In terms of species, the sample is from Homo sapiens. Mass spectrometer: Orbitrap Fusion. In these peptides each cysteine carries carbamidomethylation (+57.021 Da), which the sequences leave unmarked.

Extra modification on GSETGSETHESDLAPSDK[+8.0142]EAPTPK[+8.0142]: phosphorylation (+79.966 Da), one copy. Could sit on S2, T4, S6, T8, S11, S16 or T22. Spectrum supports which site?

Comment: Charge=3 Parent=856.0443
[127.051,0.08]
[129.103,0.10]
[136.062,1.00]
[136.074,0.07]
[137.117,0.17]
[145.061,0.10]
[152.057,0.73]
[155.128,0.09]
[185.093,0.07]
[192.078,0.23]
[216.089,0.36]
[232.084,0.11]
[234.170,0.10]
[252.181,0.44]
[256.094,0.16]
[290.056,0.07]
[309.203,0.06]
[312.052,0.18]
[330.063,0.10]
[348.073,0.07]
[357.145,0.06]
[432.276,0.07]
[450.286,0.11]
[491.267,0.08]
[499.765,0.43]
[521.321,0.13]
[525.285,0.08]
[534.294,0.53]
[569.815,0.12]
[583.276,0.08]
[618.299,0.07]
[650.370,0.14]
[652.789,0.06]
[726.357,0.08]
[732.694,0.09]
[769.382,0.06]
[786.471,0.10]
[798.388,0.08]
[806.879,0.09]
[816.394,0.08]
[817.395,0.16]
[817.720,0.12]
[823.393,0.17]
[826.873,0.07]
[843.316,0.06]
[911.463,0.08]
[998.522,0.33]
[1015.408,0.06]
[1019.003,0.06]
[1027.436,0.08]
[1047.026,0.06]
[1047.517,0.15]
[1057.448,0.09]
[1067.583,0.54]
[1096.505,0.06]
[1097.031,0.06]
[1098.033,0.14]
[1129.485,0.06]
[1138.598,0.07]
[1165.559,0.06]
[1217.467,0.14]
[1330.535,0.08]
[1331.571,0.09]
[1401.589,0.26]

With the modification on S16 there is a fit to y10++ at 583.276, b12 at 1217.467 and b14 at 1401.589; with it on S11 there is not. Judged by y4 at 450.286, y5 at 521.321 and y6 at 650.370, the fit is to S16 and not to T22. y10++ at 583.276, b12 at 1217.467 and b14 at 1401.589 will fit S16 but will not fit T8. The site is S16: GSETGSETHESDLAPS[+79.9663]DK[+8.0142]EAPTPK[+8.0142].

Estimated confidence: 0.99
Peak labels: 127.051 -> b2-H2O | 137.117 -> y1-H2O | 145.061 -> b2 | 155.128 -> y1 | 234.170 -> y2-H2O | 252.181 -> y2 | 256.094 -> b3-H2O | 357.145 -> b4-H2O | 432.276 -> y4-H2O | 450.286 -> y4 | 521.321 -> y5 | 534.294 -> y10-H3PO4++ | 569.815 -> y11-H3PO4++ | 583.276 -> y10++ | 650.370 -> y6 | 786.471 -> y7 | 823.393 -> precursor-H3PO4+++ | 1015.408 -> b10 | 1019.003 -> y19-H3PO4++ | 1047.517 -> y20-H3PO4++ | 1067.583 -> y10-H3PO4 | 1096.505 -> y20++ | 1098.033 -> y21-H3PO4++ | 1138.598 -> y11-H3PO4 | 1165.559 -> y10 | 1217.467 -> b12 | 1330.535 -> b13 | 1401.589 -> b14